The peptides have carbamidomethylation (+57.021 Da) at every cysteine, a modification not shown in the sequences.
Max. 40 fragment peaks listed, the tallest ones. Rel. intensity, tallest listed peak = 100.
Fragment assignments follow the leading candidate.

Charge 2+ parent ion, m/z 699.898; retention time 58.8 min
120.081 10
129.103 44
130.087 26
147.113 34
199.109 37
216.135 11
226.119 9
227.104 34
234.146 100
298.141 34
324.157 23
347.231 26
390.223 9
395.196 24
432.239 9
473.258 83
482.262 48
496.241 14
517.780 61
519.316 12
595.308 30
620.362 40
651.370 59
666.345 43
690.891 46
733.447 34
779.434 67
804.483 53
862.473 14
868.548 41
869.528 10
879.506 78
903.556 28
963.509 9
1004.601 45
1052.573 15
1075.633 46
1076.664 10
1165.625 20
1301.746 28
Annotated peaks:
| m/z | ion |
|---|---|
| 234.146 | y2+ |
| 779.434 | b8+ |
| 651.370 | y13++ |
| 804.483 | y8+ |
| 690.891 | precursor-H2O++ |
| 1075.633 | y11+ |
| 1004.601 | y10+ |
| 129.103 | y1-H2O+ |
| 666.345 | b7+ |
| 620.362 | y6+ |
| 199.109 | int. PE-CO |
| 227.104 | int. PE |
| 147.113 | y1+ |
| 298.141 | int. PEA |
| 733.447 | y7+ |
| 595.308 | b6+ |
| 1301.746 | y13+ |
| 903.556 | y9+ |
| 130.087 | y1-NH3+ |
| 347.231 | y3+ |
| 395.196 | b4+ |
| 324.157 | b3+ |
| 1052.573 | b11+ |
| 862.473 | b9-H2O+ |
| 496.241 | b5+ |
| 519.316 | y5+ |
| 216.135 | y2-H2O+ |
| 963.509 | b10-H2O+ |
Best candidate: PPEATVAITTALSK, probability 99%
PTMs: none
Molecular formula: C62H107N15O21
Calculated mass: 1397.7766 Da
Protein: Serine/threonine-protein phosphatase 6 regulatory subunit 2 (PPP6R2, O75170)
Location: 895-908
Organism: Homo sapiens
Precursor neutral mass: 1397.781 Da

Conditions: The biological source of the sample is Homo sapiens. For these spectra the fragmentation method was HCD.